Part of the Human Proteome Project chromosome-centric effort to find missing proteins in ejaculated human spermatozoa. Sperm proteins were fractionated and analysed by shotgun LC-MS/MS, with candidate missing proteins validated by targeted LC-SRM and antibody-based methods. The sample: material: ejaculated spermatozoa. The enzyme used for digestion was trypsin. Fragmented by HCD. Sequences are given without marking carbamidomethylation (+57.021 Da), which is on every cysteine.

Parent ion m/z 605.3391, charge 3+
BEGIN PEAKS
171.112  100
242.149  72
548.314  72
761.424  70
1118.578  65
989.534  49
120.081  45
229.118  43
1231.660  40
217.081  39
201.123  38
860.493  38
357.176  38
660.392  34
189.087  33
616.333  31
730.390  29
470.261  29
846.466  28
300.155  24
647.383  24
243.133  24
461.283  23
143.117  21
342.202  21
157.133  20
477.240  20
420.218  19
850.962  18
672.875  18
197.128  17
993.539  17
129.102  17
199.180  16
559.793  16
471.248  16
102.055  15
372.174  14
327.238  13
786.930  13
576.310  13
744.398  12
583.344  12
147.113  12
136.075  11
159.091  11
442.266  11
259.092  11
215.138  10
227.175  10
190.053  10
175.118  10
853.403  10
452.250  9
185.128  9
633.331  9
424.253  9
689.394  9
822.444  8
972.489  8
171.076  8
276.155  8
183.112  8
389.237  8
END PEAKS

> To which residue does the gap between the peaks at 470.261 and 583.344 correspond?
The difference is 113.083, which corresponds to leucine or isoleucine (L/I), residue mass 113.084.

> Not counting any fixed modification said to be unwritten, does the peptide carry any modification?
No, none.

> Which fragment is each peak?
  171.112 b2
  242.149 b3
  548.314 y5
  761.424 y7
  1118.578 y10
  989.534 y9
  229.118 internal LD
  1231.660 y11
  201.123 internal LD-CO
  860.493 y8
  357.176 internal GALD
  616.333 y11^2
  730.390 y13^2
  470.261 b5
  300.155 internal ALD
  647.383 y6
  243.133 internal LE
  461.283 y4
  143.117 a2
  342.202 internal LDI
  157.133 internal AL-CO
  850.962 y16^2
  672.875 y12^2
  129.102 y1-H2O
  199.180 internal IL-CO
  559.793 y10^2
  102.055 imm. E
  372.174 internal LEE
  786.930 y14^2
  744.398 y7-NH3
  583.344 b6
  147.113 y1
  442.266 a5
  259.092 internal EE
  215.138 internal LE-CO
  227.175 internal IL
  452.250 b5-H2O
  185.128 internal AL
  822.444 y15^2

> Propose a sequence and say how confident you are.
{"LGALDILEEVNVSGTRK": "99%"}

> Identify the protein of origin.
Armadillo repeat-containing protein 3 (ARMC3, Q5W041), residues 520 to 536.

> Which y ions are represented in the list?
y1, y4, y5, y6, y7, y8, y9, y10, y11, y12, y13, y14, y15 and y16.